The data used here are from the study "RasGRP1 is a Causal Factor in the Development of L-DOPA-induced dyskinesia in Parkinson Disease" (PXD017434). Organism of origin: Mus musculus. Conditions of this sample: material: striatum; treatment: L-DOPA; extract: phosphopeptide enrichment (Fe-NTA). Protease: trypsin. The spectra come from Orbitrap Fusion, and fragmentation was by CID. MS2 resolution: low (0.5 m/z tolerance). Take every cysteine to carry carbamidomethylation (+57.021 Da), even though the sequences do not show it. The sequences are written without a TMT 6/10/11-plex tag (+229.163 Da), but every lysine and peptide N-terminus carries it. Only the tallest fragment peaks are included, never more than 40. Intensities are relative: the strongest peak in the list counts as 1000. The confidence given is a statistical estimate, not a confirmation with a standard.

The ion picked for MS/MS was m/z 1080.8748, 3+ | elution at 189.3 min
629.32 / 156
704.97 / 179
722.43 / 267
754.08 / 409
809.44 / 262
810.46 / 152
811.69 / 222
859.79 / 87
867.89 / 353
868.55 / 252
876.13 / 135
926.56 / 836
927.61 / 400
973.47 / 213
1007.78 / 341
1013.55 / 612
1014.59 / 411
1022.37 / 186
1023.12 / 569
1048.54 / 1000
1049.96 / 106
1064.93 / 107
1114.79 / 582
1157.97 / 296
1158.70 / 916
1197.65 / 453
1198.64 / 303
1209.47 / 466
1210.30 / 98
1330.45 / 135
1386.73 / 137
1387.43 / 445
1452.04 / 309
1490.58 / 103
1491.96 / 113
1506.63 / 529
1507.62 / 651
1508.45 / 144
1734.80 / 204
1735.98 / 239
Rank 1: GTQLPTVSPSPPVMIPTVPHTEYIEGS(+79.97)P
Match confidence: 0.95
Modified residues: phosphorylation on S27
Monoisotopic mass: 3239.6028 Da
Explained intensity: 66%
Taxon: Mus musculus
Measured neutral mass: 3239.603 Da
Assignments: 1048.54 is precursor-H3PO4^3+ | 926.56 is b7 | 1013.55 is b8 | 1114.79 is y20^2+ | 1506.63 is y13 | 1209.47 is y10 | 1197.65 is b10 | 1014.59 is b8 13C | 754.08 is y13^2+ | 927.61 is b7 13C | 867.89 is b15^2+ | 1007.78 is b18-H2O^2+ | 1198.64 is b10 13C | 1157.97 is y21^2+ | 809.44 is b6-H2O | 811.69 is b14^2+ | 973.47 is y18-H3PO4^2+ | 1022.37 is y18^2+ | 704.97 is y13-H3PO4^2+ | 629.32 is b4 | 1386.73 is b24^2+ | 876.13 is y15^2+ | 1330.45 is b23^2+ | 1064.93 is b19^2+ | 1210.30 is y10 13C